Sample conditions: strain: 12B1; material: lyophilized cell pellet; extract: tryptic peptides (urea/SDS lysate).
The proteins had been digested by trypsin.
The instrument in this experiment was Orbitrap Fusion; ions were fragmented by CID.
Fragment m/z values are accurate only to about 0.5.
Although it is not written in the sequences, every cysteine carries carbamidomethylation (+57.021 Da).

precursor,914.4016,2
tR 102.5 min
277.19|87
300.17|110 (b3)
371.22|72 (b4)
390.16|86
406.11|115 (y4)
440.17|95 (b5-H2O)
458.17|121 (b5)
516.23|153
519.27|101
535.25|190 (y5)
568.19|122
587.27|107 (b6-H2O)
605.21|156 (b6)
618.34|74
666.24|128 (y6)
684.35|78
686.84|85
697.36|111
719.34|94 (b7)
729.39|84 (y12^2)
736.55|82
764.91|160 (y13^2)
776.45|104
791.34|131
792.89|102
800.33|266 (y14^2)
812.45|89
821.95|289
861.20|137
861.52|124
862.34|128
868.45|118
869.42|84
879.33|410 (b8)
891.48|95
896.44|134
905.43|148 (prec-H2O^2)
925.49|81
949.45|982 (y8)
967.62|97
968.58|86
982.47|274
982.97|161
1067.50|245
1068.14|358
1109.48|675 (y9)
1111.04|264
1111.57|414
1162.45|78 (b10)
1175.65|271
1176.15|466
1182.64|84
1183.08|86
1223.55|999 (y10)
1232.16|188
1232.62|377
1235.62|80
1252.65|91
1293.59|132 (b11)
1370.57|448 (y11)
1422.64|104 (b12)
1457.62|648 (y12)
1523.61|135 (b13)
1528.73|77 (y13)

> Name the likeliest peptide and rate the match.
DLAASFNCPWMETSAK
Assignment confidence: secure
Other contenders: none

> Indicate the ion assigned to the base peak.
For m/z 1223.55, the assignment is y10: the last 10 residues (NCPWMETSAK), charge 1+.

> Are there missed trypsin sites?
It has none.

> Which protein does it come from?
Uncharacterized protein (AB1Y20_005137, A0AB34J6E0), residues 133 to 148.